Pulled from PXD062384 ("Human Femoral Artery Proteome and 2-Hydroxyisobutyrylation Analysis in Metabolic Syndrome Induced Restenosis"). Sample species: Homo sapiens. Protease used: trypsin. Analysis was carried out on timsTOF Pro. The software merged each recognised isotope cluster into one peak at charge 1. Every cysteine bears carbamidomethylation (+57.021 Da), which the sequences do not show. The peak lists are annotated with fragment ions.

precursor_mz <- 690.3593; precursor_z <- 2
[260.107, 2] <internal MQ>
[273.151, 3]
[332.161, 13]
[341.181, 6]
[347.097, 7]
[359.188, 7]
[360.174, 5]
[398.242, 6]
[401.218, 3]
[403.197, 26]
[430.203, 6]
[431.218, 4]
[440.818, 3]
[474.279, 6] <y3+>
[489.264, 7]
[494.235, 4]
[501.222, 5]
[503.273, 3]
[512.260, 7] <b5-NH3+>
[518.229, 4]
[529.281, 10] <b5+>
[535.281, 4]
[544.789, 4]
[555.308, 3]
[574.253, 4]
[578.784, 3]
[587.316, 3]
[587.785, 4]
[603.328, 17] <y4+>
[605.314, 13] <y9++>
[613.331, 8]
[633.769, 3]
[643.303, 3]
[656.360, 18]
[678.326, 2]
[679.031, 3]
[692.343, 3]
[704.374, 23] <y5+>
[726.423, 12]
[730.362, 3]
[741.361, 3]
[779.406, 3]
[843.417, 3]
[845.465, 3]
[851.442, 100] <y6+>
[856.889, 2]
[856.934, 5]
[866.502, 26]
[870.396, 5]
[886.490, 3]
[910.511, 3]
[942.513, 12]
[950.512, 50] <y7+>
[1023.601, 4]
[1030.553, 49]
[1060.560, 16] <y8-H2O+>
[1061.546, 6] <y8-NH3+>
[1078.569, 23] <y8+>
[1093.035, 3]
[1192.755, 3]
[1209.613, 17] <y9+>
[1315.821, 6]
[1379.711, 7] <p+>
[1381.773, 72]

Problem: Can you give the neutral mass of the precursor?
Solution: Taking the proton mass 1.00728 off the m/z and then multiplying by 2 gives 1378.704 Da.

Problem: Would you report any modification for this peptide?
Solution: No, nothing to report.

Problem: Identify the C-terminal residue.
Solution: Arginine (R).

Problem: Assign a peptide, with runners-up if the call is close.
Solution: AVMQVFTEWLR, near certain

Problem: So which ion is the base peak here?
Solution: The ion y6+ gives the peak at m/z 851.442; it corresponds to the last 6 residues (FTEWLR), charge 1+.

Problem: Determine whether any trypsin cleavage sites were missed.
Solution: None were missed.

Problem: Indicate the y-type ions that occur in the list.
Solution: y3, y4, y5, y6, y7, y8 and y9.